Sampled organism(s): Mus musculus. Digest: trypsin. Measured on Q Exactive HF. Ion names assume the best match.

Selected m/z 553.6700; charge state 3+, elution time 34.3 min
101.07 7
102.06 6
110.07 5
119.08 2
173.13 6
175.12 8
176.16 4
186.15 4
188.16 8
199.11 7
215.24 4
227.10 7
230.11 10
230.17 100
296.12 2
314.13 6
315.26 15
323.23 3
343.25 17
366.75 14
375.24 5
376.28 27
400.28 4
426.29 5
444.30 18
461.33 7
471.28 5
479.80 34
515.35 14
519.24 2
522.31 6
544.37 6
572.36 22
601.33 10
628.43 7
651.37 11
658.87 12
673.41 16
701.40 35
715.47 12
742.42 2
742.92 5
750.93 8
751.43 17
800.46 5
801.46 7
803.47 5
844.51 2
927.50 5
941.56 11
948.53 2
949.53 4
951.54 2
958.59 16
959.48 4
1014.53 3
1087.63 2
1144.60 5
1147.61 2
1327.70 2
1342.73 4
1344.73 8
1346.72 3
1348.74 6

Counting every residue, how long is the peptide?
A total of 10 residues.

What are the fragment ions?
- 376.28: y1+
- 323.23: y3++
- 366.75: y4++
- 958.59: y6+
- 479.80: y6++
- 1087.63: y7+
- 658.87: y9++
- 343.25: b1+
- 444.30: b2+
- 572.36: b3+
- 701.40: b4+
- 927.50: b6+
- 1014.53: b7+
- 515.35: y2-NH3+
- 628.43: y3-NH3+
- 715.47: y4-NH3+
- 844.51: y5-NH3+
- 941.56: y6-NH3+
- 471.28: y6-NH3++
- 426.29: b2-H2O+
- 315.26: a1+
- 544.37: a3+
- 673.41: a4+
- 199.11: int(EP-CO)
- 227.10: int(EP)
- 230.11: int(TQ)
- 296.12: int(PES-H2O)
- 314.13: int(PES)
- 101.07: immonium Q
- 102.06: immonium E
- 230.17: tag ion

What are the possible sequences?
(+229.16)-LTQEPESIRK(+229.16), probability 99%

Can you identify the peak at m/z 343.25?
At m/z 343.25: b1+, corresponding to the first residue (L), charge 1+.

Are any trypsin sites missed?
After R9; 1 in total.

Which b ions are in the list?
b1, b2, b3, b4, b6 and b7.

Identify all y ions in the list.
y1, y3, y4, y6, y7 and y9.